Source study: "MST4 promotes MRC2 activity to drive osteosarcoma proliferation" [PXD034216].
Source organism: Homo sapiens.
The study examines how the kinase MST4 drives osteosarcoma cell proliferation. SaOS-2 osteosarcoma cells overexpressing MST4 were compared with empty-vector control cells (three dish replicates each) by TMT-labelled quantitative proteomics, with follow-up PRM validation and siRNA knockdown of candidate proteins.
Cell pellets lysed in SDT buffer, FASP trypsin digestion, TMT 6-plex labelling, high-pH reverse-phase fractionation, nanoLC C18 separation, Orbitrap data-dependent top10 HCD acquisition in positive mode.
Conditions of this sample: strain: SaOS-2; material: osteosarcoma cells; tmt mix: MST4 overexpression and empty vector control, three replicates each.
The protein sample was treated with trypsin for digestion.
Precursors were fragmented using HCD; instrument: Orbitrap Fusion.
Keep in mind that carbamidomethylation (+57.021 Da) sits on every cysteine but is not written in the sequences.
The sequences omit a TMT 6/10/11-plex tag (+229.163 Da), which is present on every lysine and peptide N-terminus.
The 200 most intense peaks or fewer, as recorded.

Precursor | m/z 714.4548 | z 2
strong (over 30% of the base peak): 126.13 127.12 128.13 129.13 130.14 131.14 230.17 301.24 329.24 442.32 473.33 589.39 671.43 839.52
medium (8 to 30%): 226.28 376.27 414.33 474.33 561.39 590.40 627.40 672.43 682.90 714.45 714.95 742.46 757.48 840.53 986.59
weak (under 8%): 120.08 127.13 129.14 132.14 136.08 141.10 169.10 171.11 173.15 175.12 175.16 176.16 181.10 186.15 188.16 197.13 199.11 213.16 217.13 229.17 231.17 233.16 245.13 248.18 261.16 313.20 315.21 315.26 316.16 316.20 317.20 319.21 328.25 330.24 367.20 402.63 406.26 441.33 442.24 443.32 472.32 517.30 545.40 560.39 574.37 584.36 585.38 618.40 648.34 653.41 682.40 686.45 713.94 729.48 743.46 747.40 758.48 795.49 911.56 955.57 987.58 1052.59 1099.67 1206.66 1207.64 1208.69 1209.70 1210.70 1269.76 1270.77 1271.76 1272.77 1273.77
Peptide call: VIFPAPTPK (confidence 0.99)
PTMs: only the fixed ones; Elemental formula: C64[13C]8H116N12[15N]2O15; Intensity explained: 85%; Bond coverage: 8 of 8; From protein: NAD(P) transhydrogenase, mitochondrial (NNT, Q13423); Species: Homo sapiens; Measured neutral mass: 1426.895 Da; Order taken from the database: none
Peak labels:
376.27 → y1
473.33 → y2
574.37 → y3
671.43 → y4
742.46 → y5
839.52 → y6
986.59 → y7
1099.67 → y8
329.24 → b1
442.32 → b2
589.39 → b3
686.45 → b4
757.48 → b5
955.57 → b7
653.41 → y4-18
301.24 → a1
414.33 → a2
561.39 → a3
729.48 → a5
714.45 → p^2
141.10 → PA-28 internal
169.10 → PA internal
171.11 → PT-28 internal
181.10 → PT-18 internal
199.11 → PT internal
217.13 → FP-28 internal
233.16 → IF-28 internal
245.13 → FP internal
261.16 → IF internal
367.20 → PAPT internal
120.08 → imm(F)
230.17 → whole tag
126.13 → tag reporter
127.12 → tag reporter
127.13 → tag reporter
128.13 → tag reporter
129.13 → tag reporter
129.14 → tag reporter
130.14 → tag reporter
131.14 → tag reporter
132.14 → tag reporter M+1
231.17 → whole tag M+1
330.24 → b1 M+1
443.32 → b2 M+1
474.33 → y2 M+1
590.40 → b3 M+1
672.43 → y4 M+1
714.95 → p^2 M+1
743.46 → y5 M+1
758.48 → b5 M+1
840.53 → y6 M+1
987.58 → y7 M+1